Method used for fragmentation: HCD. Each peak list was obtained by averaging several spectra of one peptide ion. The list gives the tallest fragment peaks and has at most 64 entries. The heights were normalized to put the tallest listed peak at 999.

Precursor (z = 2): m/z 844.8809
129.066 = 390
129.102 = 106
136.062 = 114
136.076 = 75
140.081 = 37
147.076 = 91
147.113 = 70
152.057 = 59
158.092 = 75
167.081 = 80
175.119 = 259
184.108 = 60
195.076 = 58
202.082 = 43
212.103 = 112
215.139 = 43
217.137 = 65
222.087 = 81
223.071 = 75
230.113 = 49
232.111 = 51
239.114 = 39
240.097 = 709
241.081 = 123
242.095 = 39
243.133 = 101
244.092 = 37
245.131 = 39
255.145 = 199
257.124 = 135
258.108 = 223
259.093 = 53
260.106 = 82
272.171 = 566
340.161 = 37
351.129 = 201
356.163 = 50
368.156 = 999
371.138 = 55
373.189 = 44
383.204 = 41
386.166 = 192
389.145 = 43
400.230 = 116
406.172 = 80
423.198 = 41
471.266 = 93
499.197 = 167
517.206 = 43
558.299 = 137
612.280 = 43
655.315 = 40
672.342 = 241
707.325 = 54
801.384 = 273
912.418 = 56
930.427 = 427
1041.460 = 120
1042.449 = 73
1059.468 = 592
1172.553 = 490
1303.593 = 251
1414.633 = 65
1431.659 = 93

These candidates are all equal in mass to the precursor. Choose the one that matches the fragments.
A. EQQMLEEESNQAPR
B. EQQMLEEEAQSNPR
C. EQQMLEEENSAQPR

(C)
Looking at matched b and y ions, we get 13 for A, 12 for B and 15 for C.

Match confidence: 0.99
Explained peaks:
158.092 y1-NH3
175.119 y1
202.082 int. NS
215.139 int. LE-CO
217.137 int. ML-CO
230.113 a2
232.111 int. QM-CO
240.097 b2-H2O
241.081 b2-NH3
243.133 int. LE
244.092 int. EN
245.131 int. ML
255.145 y2-NH3
257.124 int. QQ
258.108 b2
259.093 int. EE
260.106 int. QM
272.171 y2
368.156 b3-H2O
373.189 int. QML
383.204 y3-NH3
386.166 b3
400.230 y3
471.266 y4
499.197 b4-H2O
517.206 b4
558.299 y5
612.280 b5-H2O
655.315 y6-NH3
672.342 y6
707.325 y12-H2O²⁺
801.384 y7
912.418 y8-H2O
930.427 y8
1041.460 y9-H2O
1042.449 y9-NH3
1059.468 y9
1172.553 y10
1303.593 y11
1414.633 y12-NH3
1431.659 y12